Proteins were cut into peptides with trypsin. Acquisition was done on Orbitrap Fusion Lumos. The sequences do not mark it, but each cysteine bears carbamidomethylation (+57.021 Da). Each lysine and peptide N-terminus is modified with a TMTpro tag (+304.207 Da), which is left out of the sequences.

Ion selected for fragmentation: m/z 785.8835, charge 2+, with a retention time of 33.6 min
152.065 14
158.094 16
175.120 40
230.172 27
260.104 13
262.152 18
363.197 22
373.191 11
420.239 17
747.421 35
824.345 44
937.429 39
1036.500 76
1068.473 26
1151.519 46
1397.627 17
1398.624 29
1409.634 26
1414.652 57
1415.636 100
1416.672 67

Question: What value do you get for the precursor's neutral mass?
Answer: 1569.752 Da = 2 × (m/z − 1.00728).

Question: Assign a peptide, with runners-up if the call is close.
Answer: DDCELMLQSR
Est. probability: 0.99

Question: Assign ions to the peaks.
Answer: 175.120 = y1, 262.152 = y2, 747.421 = y6, 1036.500 = y8, 1151.519 = y9, 420.239 = b1, 824.345 = b4, 937.429 = b5, 1068.473 = b6, 158.094 = y1-NH3, 373.191 = int. MLQ

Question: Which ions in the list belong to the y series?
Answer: y1, y2, y6, y8 and y9.

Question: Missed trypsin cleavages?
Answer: No missed sites.

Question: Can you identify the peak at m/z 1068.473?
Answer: The peak at m/z 1068.473 is b6: the first 6 residues (DDCELM), charge 1+.